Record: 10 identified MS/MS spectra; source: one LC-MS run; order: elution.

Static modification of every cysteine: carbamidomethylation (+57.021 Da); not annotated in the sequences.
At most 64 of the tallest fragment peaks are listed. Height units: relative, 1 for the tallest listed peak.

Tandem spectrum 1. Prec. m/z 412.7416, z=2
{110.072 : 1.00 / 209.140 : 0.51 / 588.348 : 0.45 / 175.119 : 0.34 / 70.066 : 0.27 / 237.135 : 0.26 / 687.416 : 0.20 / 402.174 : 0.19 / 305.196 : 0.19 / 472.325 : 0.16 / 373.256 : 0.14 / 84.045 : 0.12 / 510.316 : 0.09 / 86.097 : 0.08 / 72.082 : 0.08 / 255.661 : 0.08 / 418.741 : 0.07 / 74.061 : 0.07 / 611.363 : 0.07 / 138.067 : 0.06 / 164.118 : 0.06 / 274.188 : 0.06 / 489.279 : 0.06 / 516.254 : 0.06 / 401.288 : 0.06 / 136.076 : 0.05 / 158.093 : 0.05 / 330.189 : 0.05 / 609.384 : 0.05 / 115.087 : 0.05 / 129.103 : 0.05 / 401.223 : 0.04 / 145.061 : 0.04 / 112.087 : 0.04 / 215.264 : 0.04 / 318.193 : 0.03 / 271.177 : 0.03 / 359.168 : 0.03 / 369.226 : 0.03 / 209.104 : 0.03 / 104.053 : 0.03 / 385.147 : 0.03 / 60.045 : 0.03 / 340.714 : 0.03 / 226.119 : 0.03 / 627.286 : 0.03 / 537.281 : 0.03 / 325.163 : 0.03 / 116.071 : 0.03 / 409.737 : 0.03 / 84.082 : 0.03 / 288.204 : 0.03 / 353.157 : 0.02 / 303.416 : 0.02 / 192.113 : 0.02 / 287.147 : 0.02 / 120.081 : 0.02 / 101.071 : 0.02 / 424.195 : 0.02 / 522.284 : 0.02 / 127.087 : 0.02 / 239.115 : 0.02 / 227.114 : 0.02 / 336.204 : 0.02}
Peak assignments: [(60.05, "immonium S"), (72.08, "immonium V"), (86.10, "immonium L/I"), (110.07, "immonium H"), (112.09, "immonium R-NH3"), (158.09, "y1-NH3"), (175.12, "y1"), (209.14, "a2"), (237.14, "b2"), (271.18, "y2-NH3"), (288.20, "y2"), (318.19, "b3-H2O"), (336.20, "b3"), (489.28, "y4"), (537.28, "b5"), (588.35, "y5"), (687.42, "y6")]
Sequence: HVVNSLR
How sure: 0.85
Other contenders: anything else (0.15)
Monoisotopic mass: 823.4664 Da
Precursor mass error: +2.7 ppm
Intensity explained: 55%
Likely interfering peptide: SGAHAIIR, charge 2, m/z 412.74; its peaks: b2 145.06, b4 353.16, y3 401.29, b5 424.20, y4 472.33, y5 609.38

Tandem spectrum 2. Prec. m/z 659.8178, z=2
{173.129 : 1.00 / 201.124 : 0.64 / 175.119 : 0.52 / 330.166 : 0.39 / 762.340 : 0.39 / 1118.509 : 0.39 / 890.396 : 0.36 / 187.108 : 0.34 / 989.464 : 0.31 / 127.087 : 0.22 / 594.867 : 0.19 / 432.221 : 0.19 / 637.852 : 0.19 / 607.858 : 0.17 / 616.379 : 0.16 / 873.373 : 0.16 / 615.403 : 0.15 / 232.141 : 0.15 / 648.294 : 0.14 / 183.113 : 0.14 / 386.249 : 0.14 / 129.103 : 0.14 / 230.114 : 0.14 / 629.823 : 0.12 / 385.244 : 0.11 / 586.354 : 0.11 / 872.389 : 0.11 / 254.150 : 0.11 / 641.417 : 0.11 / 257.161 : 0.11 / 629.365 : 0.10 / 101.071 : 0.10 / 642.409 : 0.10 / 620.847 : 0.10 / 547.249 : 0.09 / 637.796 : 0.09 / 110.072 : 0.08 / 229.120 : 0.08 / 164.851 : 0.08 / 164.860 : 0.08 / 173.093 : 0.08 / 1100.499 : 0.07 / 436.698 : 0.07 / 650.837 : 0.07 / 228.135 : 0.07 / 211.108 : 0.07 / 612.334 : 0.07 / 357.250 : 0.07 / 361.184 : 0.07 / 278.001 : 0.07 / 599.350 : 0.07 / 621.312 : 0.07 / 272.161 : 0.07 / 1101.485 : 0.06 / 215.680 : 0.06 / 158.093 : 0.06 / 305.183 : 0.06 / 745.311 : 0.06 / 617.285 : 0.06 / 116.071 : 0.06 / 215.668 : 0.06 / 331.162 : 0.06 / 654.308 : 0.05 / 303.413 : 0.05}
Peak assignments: [(101.07, "immonium Q"), (158.09, "y1-NH3"), (173.13, "a2"), (175.12, "y1"), (183.11, "b2-H2O"), (201.12, "b2"), (211.11, "int(VE-H2O)"), (228.14, "int(VQ)"), (229.12, "int(VE)"), (232.14, "y2"), (330.17, "b3"), (361.18, "y3"), (432.22, "y4"), (436.70, "y8-H2O^2+"), (547.25, "y5"), (648.29, "y6"), (654.31, "b6-NH3"), (745.31, "y7-NH3"), (762.34, "y7"), (872.39, "y8-H2O"), (873.37, "y8-NH3"), (890.40, "y8"), (989.46, "y9"), (1100.50, "y10-H2O"), (1101.49, "y10-NH3"), (1118.51, "y10")]
Sequence: TVEVQNTDAEGR
How sure: 0.99
Monoisotopic mass: 1317.6161 Da
Precursor mass error: +3.8 ppm
Intensity explained: 59%

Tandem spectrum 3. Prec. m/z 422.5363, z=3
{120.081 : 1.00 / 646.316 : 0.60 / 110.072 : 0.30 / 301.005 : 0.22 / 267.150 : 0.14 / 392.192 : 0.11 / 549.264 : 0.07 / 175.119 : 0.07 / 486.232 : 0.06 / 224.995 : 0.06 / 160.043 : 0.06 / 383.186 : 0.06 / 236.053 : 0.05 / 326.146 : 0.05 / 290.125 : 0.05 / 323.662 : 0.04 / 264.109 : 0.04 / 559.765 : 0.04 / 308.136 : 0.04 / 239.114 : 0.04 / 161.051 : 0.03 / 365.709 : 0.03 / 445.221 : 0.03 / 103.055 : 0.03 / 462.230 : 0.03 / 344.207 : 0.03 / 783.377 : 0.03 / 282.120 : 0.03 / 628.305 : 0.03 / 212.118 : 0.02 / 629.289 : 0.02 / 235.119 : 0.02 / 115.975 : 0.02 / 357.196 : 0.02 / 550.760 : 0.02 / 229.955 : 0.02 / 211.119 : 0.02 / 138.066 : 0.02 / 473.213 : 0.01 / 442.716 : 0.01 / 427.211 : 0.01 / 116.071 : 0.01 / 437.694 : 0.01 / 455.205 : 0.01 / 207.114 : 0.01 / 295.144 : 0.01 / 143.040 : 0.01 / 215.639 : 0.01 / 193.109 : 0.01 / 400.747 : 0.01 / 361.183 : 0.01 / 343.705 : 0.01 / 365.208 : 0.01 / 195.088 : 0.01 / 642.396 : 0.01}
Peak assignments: [(110.07, "immonium H"), (120.08, "immonium F"), (175.12, "y1"), (211.12, "int(TH-CO)"), (235.12, "int(HP)"), (239.11, "int(TH)"), (267.15, "a2"), (295.14, "b2"), (308.14, "int(STH-H2O)"), (323.66, "y6^2+"), (326.15, "int(STH)"), (361.18, "y3"), (383.19, "y7-H2O^2+"), (392.19, "y7^2+"), (442.72, "y8^2+"), (462.23, "y4"), (473.21, "int(FSTH)"), (486.23, "y9^2+"), (549.26, "y5"), (550.76, "y10-H2O^2+"), (559.77, "y10^2+"), (628.31, "y6-H2O"), (629.29, "y6-NH3"), (646.32, "y6"), (783.38, "y7")]
Sequence: FFSTHPSTGER
How sure: 0.99
Monoisotopic mass: 1264.5836 Da
Precursor mass error: +2.7 ppm
Intensity explained: 75%

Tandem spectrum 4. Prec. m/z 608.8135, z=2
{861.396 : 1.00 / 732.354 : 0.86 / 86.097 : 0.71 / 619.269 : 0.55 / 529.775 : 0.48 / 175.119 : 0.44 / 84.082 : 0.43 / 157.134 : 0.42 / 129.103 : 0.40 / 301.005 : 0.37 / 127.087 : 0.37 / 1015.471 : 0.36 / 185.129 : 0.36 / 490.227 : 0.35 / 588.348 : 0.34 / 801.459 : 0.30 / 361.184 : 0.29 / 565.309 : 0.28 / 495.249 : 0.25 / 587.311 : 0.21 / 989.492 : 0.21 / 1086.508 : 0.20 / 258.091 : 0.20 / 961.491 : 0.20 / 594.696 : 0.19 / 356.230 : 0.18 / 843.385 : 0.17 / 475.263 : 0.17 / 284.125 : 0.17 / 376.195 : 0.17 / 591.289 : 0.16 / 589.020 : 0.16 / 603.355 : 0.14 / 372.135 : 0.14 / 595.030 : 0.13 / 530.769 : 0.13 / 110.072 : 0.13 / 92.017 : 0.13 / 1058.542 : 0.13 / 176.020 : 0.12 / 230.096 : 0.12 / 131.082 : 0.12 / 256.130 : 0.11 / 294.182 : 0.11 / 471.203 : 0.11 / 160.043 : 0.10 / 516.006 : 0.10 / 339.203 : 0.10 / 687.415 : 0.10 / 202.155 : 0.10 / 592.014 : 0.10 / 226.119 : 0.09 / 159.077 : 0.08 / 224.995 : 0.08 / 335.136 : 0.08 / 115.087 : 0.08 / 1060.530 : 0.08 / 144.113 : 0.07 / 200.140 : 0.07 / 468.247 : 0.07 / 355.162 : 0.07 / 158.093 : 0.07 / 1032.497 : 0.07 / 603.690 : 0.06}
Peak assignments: [(86.10, "immonium L/I"), (131.08, "a2"), (158.09, "y1-NH3"), (159.08, "b2"), (175.12, "y1"), (256.13, "b3"), (372.14, "int(PCN)"), (376.20, "y3"), (471.20, "int(PCNV)"), (475.26, "y4"), (529.78, "y9^2+"), (588.35, "y5"), (687.42, "y6"), (801.46, "y7"), (961.49, "y8"), (1058.54, "y9")]
Sequence: SAPCNVLVSNR
How sure: 0.99
Monoisotopic mass: 1215.6030 Da
Precursor mass error: +7.8 ppm
Intensity explained: 26%

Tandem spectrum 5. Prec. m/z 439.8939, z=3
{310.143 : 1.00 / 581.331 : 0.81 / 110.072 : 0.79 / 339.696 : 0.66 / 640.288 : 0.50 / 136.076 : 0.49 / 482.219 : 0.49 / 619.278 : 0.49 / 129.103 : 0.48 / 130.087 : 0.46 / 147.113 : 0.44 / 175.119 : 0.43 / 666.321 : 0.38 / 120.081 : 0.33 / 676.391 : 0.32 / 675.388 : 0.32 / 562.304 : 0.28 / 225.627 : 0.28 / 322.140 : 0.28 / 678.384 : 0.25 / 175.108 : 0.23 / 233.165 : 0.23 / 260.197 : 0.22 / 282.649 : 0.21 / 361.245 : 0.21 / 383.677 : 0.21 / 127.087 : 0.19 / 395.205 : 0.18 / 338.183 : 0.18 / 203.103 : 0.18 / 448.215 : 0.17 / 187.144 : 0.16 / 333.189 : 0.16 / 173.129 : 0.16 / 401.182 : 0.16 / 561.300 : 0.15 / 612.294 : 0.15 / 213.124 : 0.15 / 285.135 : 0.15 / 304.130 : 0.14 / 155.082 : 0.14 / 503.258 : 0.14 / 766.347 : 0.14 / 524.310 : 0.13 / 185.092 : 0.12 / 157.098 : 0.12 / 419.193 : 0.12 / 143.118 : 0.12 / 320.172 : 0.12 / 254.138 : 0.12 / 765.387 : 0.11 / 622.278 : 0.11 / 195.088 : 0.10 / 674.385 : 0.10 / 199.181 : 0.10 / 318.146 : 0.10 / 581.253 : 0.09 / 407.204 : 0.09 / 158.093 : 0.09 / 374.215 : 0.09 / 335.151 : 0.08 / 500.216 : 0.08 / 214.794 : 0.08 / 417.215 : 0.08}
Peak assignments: [(110.07, "immonium H"), (129.10, "y1-H2O"), (130.09, "y1-NH3"), (136.08, "immonium Y"), (147.11, "y1"), (173.13, "a2"), (260.20, "y2"), (304.13, "int(GYT-H2O)"), (318.15, "int(PGY)"), (320.17, "b3-H2O"), (322.14, "int(GYT)"), (338.18, "b3"), (339.70, "y6^2+"), (361.25, "y3"), (395.21, "b4"), (419.19, "int(PGYT)"), (524.31, "y4"), (581.33, "y5"), (612.29, "a7"), (622.28, "b7-H2O"), (640.29, "b7"), (678.38, "y6")]
Sequence: SLHGMGGPGYTIK
How sure: 0.99
Monoisotopic mass: 1316.6547 Da
Precursor mass error: +3.9 ppm
Intensity explained: 45%

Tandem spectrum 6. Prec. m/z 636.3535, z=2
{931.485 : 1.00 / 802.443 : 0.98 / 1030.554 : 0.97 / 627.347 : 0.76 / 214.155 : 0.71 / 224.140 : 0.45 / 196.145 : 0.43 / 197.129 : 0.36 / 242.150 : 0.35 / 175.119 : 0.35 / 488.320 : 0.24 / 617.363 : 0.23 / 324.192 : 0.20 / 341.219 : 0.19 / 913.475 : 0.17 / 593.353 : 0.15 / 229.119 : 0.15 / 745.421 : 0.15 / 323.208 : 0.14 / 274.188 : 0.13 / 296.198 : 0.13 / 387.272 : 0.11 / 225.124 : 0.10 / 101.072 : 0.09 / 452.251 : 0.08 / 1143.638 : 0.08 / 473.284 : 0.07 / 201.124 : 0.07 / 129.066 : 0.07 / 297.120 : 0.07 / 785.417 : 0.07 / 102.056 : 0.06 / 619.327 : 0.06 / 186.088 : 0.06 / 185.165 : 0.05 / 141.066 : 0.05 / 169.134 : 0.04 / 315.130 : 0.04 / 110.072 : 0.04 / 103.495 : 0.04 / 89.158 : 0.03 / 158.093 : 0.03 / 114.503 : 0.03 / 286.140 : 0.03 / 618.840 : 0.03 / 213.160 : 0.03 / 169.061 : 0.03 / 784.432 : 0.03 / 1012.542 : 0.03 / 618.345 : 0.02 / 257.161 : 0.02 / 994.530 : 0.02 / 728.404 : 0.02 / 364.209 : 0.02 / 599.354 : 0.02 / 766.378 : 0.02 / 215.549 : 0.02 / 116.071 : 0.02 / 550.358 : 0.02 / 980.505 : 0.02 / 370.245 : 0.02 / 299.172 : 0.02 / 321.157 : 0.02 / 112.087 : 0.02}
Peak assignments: [(101.07, "a1"), (102.06, "immonium E"), (112.09, "immonium R-NH3"), (158.09, "y1-NH3"), (175.12, "y1"), (185.17, "int(LV-CO)"), (186.09, "int(GQ)"), (201.12, "int(VE-CO)"), (213.16, "int(LV)"), (214.16, "a2"), (224.14, "b2-H2O"), (225.12, "b2-NH3"), (229.12, "int(VE)"), (242.15, "b2"), (257.16, "y2-NH3"), (274.19, "y2"), (286.14, "int(VEG)"), (297.12, "int(EGQ-H2O)"), (315.13, "int(EGQ)"), (323.21, "b3-H2O"), (324.19, "b3-NH3"), (341.22, "b3"), (364.21, "y6-H2O^2+"), (370.25, "y3-NH3"), (387.27, "y3"), (452.25, "b4-H2O"), (488.32, "y4"), (599.35, "y5-H2O"), (617.36, "y5"), (627.35, "parent-H2O^2+"), (745.42, "y6"), (766.38, "b7-H2O"), (784.43, "y7-H2O"), (785.42, "y7-NH3"), (802.44, "y7"), (913.48, "y8-H2O"), (931.49, "y8"), (980.51, "b9-H2O"), (1012.54, "y9-H2O"), (1030.55, "y9"), (1143.64, "y10")]
Sequence: QLVEGQETLVR
How sure: 0.99
Monoisotopic mass: 1270.6881 Da
Precursor mass error: +3.4 ppm
Intensity explained: 83%

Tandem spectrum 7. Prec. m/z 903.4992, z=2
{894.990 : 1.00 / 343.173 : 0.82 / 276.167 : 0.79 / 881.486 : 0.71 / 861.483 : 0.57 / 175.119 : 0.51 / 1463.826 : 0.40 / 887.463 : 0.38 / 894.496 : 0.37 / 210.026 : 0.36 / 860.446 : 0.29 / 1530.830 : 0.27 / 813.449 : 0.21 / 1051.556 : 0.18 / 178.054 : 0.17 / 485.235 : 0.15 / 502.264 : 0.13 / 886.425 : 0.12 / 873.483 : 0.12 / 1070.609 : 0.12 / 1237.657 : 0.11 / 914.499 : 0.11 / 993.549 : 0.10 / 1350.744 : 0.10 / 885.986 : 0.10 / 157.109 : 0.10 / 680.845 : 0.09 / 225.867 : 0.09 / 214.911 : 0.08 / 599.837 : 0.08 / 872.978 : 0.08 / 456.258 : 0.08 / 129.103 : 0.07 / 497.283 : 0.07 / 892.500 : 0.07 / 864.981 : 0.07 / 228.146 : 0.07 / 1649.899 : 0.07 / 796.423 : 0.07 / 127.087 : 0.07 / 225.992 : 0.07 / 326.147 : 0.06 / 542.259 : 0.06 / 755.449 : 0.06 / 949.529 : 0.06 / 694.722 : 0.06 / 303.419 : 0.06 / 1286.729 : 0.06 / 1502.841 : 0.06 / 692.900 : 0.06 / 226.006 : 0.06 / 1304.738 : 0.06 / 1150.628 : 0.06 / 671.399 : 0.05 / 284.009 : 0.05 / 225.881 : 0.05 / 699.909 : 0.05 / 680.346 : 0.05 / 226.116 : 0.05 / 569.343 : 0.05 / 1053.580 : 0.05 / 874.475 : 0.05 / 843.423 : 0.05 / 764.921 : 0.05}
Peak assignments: [(157.11, "y1-H2O"), (175.12, "y1"), (228.15, "b2"), (276.17, "y2"), (326.15, "b3-NH3"), (343.17, "b3"), (456.26, "b4"), (485.24, "y4-NH3"), (497.28, "b9^2+"), (502.26, "y4"), (569.34, "b5"), (755.45, "b7"), (796.42, "y7-NH3"), (813.45, "y7"), (892.50, "b8"), (894.50, "parent-H2O^2+"), (894.99, "parent-NH3^2+"), (914.50, "y8"), (993.55, "b9"), (1051.56, "y9"), (1150.63, "y10"), (1237.66, "y11"), (1286.73, "b12-H2O"), (1304.74, "b12"), (1350.74, "y12"), (1463.83, "y13"), (1502.84, "a14"), (1530.83, "b14"), (1649.90, "y15")]
Sequence: RADIISVHTPLTPETR
How sure: 0.99
Monoisotopic mass: 1804.9795 Da
Precursor mass error: +2.4 ppm
Intensity explained: 58%

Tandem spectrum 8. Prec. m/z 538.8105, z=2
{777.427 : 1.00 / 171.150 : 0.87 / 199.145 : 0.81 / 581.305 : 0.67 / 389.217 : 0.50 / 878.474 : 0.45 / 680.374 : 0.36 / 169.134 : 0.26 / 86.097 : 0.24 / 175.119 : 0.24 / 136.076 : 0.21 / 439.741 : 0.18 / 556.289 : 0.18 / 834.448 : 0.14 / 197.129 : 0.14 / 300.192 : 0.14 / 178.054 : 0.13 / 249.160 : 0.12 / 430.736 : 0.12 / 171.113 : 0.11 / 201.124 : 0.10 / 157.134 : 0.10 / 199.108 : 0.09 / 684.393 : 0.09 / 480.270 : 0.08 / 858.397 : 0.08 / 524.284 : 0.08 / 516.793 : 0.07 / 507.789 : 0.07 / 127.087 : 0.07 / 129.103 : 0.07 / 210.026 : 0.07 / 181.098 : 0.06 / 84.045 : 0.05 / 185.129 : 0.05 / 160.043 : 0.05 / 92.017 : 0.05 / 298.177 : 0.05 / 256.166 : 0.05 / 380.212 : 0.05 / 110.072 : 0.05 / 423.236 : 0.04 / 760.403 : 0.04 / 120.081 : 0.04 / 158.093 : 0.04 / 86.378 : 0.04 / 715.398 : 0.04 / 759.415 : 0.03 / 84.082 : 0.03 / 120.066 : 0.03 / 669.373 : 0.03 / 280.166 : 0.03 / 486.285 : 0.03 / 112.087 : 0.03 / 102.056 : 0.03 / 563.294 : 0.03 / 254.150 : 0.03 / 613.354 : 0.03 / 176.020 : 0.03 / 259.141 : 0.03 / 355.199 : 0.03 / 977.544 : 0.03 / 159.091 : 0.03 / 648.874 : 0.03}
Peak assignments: [(112.09, "immonium R-NH3"), (120.08, "immonium F"), (158.09, "y1-NH3"), (169.13, "int(PV-CO)"), (171.11, "int(TP-CO)"), (171.15, "a2"), (175.12, "y1"), (181.10, "int(TP-H2O)"), (197.13, "int(PV)"), (199.11, "int(TP)"), (199.15, "b2"), (201.12, "int(VT)"), (254.15, "int(PVG)"), (259.14, "y2-NH3"), (280.17, "int(VTP-H2O)"), (298.18, "int(VTP)"), (300.19, "b3"), (355.20, "int(TPVG)"), (380.21, "y7-H2O^2+"), (389.22, "y7^2+"), (423.24, "y3"), (430.74, "y8-H2O^2+"), (439.74, "y8^2+"), (480.27, "y9-H2O^2+"), (524.28, "y4"), (563.29, "y5-H2O"), (581.31, "y5"), (680.37, "y6"), (759.42, "y7-H2O"), (760.40, "y7-NH3"), (777.43, "y7"), (878.47, "y8"), (977.54, "y9")]
Sequence: VVTPVGTFTR
How sure: 0.99
Monoisotopic mass: 1075.6026 Da
Precursor mass error: +3.6 ppm
Intensity explained: 75%

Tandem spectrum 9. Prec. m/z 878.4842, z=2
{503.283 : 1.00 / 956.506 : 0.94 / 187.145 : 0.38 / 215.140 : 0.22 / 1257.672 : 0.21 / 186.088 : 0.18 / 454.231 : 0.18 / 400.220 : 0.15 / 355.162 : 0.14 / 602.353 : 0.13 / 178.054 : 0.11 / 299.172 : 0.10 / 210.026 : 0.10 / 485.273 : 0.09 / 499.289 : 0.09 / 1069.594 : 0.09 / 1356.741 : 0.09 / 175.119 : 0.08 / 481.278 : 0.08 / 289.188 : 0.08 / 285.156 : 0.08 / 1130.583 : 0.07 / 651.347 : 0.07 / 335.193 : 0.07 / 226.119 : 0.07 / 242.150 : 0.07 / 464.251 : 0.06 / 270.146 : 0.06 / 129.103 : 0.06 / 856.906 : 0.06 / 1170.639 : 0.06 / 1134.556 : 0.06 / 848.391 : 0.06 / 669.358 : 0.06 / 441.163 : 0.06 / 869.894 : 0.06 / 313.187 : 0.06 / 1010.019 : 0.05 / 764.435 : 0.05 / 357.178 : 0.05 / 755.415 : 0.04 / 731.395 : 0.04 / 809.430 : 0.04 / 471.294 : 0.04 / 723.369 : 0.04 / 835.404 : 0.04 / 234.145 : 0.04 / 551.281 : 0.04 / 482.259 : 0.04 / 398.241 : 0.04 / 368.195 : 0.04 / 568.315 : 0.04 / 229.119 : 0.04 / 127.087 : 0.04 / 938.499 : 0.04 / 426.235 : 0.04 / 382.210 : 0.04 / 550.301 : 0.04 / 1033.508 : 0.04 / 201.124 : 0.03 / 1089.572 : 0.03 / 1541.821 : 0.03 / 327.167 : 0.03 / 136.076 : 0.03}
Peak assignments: [(129.10, "y1-H2O"), (186.09, "int(GQ)"), (187.15, "a2"), (201.12, "int(EV-CO)"), (215.14, "b2"), (226.12, "int(PQ)"), (229.12, "int(EV)"), (234.15, "y2"), (270.15, "int(PAT)"), (285.16, "int(GQV)"), (299.17, "int(IGQ)"), (335.19, "y3"), (355.16, "int(PQE)"), (357.18, "int(QEV)"), (382.21, "b4-H2O"), (398.24, "int(IGQV)"), (400.22, "b4"), (454.23, "int(PQEV)"), (471.29, "a5"), (481.28, "b5-H2O"), (482.26, "b5-NH3"), (485.27, "y5-H2O"), (499.29, "b5"), (503.28, "y5"), (551.28, "int(PQEVP)"), (568.32, "b6-H2O"), (602.35, "y6"), (669.36, "b7-H2O"), (731.40, "y7"), (938.50, "y9-H2O"), (956.51, "y9"), (1069.59, "y10"), (1170.64, "y11"), (1257.67, "y12"), (1356.74, "y13"), (1541.82, "y15")]
Sequence: TIGQVSTIPQEVPATSK
How sure: 0.99
Monoisotopic mass: 1754.9414 Da
Precursor mass error: +7.1 ppm
Intensity explained: 77%

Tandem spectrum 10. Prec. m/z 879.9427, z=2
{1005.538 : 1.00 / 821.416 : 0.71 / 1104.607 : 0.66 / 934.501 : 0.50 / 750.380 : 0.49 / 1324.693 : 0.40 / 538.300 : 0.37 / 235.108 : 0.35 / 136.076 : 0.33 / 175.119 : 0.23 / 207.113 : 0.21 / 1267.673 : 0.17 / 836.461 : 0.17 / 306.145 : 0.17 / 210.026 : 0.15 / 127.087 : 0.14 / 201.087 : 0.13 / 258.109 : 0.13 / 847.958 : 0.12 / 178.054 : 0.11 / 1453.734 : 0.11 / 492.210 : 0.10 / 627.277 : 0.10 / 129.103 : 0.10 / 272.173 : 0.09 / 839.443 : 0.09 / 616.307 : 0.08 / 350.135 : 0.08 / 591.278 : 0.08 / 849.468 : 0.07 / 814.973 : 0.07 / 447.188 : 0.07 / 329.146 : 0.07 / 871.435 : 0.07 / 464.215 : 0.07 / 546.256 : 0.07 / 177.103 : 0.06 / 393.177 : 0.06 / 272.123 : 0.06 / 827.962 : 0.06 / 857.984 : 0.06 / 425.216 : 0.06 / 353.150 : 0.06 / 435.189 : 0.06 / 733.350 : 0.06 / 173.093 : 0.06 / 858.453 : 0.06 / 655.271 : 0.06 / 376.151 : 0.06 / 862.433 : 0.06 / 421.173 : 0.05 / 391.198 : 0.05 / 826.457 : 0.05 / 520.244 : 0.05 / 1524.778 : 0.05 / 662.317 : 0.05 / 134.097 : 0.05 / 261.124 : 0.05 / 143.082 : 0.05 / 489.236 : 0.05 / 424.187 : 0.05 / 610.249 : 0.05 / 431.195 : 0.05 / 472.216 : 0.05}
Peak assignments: [(136.08, "immonium Y"), (143.08, "int(AA)"), (173.09, "int(AE-CO)"), (175.12, "y1"), (201.09, "int(AE)"), (207.11, "a2"), (235.11, "b2"), (258.11, "int(AEG)"), (272.12, "int(AAE)"), (306.15, "b3"), (329.15, "int(AAEG)"), (350.14, "int(EGY)"), (391.20, "int(GYVA)"), (421.17, "int(AEGY)"), (425.22, "y3"), (435.19, "b4"), (464.22, "a5"), (489.24, "int(PDLY)"), (492.21, "b5"), (538.30, "y4"), (627.28, "a6"), (655.27, "b6"), (733.35, "y6-NH3"), (750.38, "y6"), (821.42, "y7"), (871.44, "parent-NH3^2+"), (934.50, "y8"), (1005.54, "y9"), (1104.61, "y10"), (1267.67, "y11"), (1324.69, "y12"), (1453.73, "y13"), (1524.78, "y14")]
Sequence: YAAEGYVAIAPDLYSR
How sure: 0.99
Monoisotopic mass: 1757.8625 Da
Precursor mass error: +4.8 ppm
Intensity explained: 75%

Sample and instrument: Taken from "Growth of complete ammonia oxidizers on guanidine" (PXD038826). The sample was sourced from Candidatus Nitrospira inopinata. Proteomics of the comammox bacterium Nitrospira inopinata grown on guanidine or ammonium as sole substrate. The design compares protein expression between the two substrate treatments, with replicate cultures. The enzyme used for digestion was trypsin. Fragmentation: HCD; instrument: Q Exactive HF.